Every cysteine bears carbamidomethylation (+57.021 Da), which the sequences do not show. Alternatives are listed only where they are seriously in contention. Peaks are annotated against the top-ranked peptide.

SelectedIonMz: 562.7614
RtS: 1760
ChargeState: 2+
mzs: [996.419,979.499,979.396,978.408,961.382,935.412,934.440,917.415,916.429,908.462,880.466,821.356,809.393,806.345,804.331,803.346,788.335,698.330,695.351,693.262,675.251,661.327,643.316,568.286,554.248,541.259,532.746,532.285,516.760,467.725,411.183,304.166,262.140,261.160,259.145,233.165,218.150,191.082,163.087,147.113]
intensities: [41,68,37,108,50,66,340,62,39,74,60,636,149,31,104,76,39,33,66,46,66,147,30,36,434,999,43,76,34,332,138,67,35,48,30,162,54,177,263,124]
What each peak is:
* 147.113 = y1
* 262.140 = y2
* 532.285 = y4
* 661.327 = y5
* 821.356 = y6
* 411.183 = y6 2+
* 934.440 = y7
* 467.725 = y7 2+
* 191.082 = b1
* 304.166 = b2
* 978.408 = b7
* 643.316 = y5-H2O
* 803.346 = y6-H2O
* 804.331 = y6-NH3
* 916.429 = y7-H2O
* 917.415 = y7-NH3
* 961.382 = b7-NH3
* 163.087 = a1
* 554.248 = precursor-NH3 2+
Top candidate: (carb)-FLCERNDK
ID confidence: 85%
Lower-ranked matches: -
Formula: C46H73N15O16S; Theoretical neutral mass: 1123.5080 Da; Mass error: +0.2 ppm; Neutral mass: 1123.508 Da

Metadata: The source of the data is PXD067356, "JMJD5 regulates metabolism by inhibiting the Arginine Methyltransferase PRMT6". Species in the dataset: Homo sapiens and Mus musculus. Sample conditions: genotype: JMJD5 wild type. The proteins underwent trypsin digestion. Instrument = Orbitrap Fusion Lumos; fragmentation = HCD.